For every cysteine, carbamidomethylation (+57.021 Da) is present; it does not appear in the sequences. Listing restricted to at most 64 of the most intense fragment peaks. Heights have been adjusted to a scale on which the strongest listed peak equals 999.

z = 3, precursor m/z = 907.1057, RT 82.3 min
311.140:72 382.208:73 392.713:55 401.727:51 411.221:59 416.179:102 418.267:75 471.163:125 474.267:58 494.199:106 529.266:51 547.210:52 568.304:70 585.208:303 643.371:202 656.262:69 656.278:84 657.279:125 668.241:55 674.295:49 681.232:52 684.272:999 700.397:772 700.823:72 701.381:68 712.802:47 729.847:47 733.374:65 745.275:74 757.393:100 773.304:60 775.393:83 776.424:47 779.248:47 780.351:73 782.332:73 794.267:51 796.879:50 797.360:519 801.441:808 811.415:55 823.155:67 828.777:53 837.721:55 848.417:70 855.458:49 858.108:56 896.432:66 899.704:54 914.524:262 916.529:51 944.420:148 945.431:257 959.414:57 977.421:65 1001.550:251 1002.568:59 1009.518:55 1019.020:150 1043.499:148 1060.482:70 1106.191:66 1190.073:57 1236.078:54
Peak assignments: {"311.140": "b4", "392.713": "y8-NH3(2+)", "418.267": "y4", "471.163": "b5", "474.267": "internal-NVLF", "585.208": "b6", "643.371": "y6", "656.278": "a7", "684.272": "b7", "700.397": "y7", "729.847": "y14-NH3(2+)", "797.360": "b8", "801.441": "y8", "914.524": "y9", "944.420": "b9", "1001.550": "y10", "1009.518": "y19-H2O(2+)", "1043.499": "b10"}
Suggested sequence: [Gln->pyro-Glu]-QGAACNVLFVNSVDMESLTGPQAISK (0.99)
Modified residues: cyclisation to pyroglutamate on the N-terminus
Monoisotopic mass: 2718.2993 Da
Mass error: -1.5 ppm
Bond coverage: 13 of 25
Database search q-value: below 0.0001
Protein match: Tensin-1 (TNS1, Q9HBL0)
Species: Homo sapiens
Order not fixed by the main ion series: Q1-A4, N11-E16, P21-Q22, A23-K26

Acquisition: In terms of species, the sample is from Homo sapiens. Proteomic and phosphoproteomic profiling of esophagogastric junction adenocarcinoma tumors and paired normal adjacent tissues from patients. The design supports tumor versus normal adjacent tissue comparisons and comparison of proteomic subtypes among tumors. Conditions of this sample: material: esophagogastric junction tissue. Cleavage enzyme: trypsin. Instrument = autoflex.